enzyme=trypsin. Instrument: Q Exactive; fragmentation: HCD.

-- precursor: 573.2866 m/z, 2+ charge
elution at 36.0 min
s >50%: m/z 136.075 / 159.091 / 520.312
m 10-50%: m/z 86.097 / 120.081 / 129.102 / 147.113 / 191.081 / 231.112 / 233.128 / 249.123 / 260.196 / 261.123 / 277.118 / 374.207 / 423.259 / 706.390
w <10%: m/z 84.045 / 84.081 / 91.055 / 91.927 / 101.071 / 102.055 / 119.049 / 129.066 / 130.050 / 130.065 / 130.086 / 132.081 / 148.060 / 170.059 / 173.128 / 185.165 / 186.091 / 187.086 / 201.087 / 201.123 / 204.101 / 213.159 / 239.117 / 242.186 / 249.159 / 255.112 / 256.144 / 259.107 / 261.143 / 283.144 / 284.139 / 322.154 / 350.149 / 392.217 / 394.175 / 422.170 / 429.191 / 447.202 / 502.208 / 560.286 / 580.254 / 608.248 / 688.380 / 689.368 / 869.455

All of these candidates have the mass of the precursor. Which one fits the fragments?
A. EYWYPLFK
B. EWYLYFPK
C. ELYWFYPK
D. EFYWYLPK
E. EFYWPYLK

E, i.e. EFYWPYLK.

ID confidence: 99%
Matched peaks: y1 147.113 | y2 260.196 | y3 423.259 | y4 520.312 | y5 706.390 | y6 869.455 | b2 277.118 | y1-18 129.102 | y1-17 130.086 | y2-18 242.186 | y5-17 689.368 | b2-18 259.107 | b3-18 422.170 | b4-18 608.248 | a1 102.055 | a2 249.123 | int. PY-28 233.128 | int. WP-28 256.144 | int. PY 261.123 | int. WP 284.139 | int. YW-28 322.154 | int. YW 350.149 | int. PYL 374.207 | int. YWP 447.202 | int. WPYL 560.286 | imm(E-18) 84.045 | imm(K-17) 84.081 | imm(L/I) 86.097 | imm(F) 120.081 | imm(Y) 136.075 | imm(W) 159.091